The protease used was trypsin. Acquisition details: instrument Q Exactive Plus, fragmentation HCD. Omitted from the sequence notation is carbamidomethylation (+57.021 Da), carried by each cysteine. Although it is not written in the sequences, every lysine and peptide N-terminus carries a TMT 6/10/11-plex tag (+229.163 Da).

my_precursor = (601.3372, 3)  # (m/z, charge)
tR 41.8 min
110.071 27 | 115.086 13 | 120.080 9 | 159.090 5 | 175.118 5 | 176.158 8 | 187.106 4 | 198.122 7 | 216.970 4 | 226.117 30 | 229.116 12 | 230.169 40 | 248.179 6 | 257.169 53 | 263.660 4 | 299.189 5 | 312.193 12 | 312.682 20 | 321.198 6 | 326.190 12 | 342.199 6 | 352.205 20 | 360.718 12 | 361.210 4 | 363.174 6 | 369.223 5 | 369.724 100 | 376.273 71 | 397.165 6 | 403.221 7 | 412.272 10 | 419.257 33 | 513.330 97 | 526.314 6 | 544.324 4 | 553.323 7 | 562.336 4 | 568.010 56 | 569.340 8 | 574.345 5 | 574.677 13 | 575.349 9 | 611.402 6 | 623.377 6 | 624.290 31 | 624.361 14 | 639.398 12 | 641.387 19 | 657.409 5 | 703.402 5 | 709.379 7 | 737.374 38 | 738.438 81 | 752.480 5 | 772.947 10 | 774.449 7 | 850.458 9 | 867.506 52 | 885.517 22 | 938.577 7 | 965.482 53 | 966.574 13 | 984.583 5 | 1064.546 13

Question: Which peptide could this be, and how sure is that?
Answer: S(ph)LNLLDVPQHK
Chance of being right: 99%
Also possible: n/a

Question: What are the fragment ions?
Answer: y1 376.273, y2 513.330, y2++ 257.169, y3 641.387, y3++ 321.198, y4 738.438, y4++ 369.724, y5++ 419.257, b1 397.165, b3 624.290, b4 737.374, b5 850.458, b6 965.482, b7 1064.546, y3-H2O 623.377, y3-NH3 624.361, y3-NH3++ 312.682, y4-NH3++ 361.210, b2-H3PO4 412.272, b3-H3PO4 526.314, b4-H3PO4 639.398, b5-H3PO4 752.480, b6-H3PO4 867.506, b7-H3PO4 966.574, a4 709.379, internal-PQ-CO 198.122, internal-PQ 226.117, internal-LD 229.116, internal-LLD 342.199, internal-PQH 363.174, immonium H 110.071, whole tag 230.169

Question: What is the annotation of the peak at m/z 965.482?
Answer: The signal at m/z 965.482 corresponds to b6, namely the first 6 residues (SLNLLD), charge 1+.

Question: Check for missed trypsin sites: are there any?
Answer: No.

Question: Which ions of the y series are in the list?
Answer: y1, y2, y3, y4 and y5.

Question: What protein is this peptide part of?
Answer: Phosphorylase b kinase regulatory subunit (phka2, A0A8M9QI67), residues 715 to 725.